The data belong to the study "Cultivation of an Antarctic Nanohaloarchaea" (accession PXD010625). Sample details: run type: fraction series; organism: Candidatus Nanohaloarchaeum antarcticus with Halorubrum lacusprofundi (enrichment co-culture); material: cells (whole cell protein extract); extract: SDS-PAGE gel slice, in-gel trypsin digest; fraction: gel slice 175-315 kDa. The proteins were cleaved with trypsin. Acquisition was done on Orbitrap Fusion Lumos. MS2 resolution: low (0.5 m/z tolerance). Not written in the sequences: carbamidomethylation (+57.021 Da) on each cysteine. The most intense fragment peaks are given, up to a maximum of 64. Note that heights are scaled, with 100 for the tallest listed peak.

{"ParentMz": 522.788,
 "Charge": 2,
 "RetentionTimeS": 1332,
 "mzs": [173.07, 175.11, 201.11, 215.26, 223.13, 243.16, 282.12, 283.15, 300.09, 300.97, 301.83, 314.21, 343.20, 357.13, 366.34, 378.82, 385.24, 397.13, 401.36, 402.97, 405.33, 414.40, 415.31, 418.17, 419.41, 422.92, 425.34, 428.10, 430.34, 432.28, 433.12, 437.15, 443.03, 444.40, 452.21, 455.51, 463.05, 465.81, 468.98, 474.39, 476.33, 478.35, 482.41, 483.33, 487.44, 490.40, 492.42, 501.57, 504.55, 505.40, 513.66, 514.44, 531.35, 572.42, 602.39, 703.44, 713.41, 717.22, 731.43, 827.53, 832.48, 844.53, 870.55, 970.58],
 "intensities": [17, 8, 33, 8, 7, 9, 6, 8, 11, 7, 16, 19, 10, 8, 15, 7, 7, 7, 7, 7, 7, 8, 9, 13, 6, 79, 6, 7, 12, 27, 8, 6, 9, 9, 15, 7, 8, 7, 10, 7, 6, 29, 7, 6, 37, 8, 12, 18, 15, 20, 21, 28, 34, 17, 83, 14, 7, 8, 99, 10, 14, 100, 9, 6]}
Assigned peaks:
ion	m/z
a2+	173.07
y1+	175.11
b2+	201.11
y5++	301.83
b3+	314.21
y6++	366.34
y3-NH3+ or a4+	415.31
y7++	422.92
b4-H2O+	425.34
y3+	432.28
y3+ M+1	433.12
y8++	487.44
parent-H2O++	513.66
y4+	531.35
y5+	602.39
y6+	731.43
y7-NH3+	827.53
y7+	844.53
b8+	870.55
Top candidate: AELEAVKER
Confidence in the match: 99%
PTMs: none
Molecular formula: C44H77N13O16
Matched intensity: 58%
Backbone bonds with an ion: 7 of 8
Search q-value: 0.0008
Measured neutral mass: 1043.561 Da
Order not shown by the fragments: K7-E8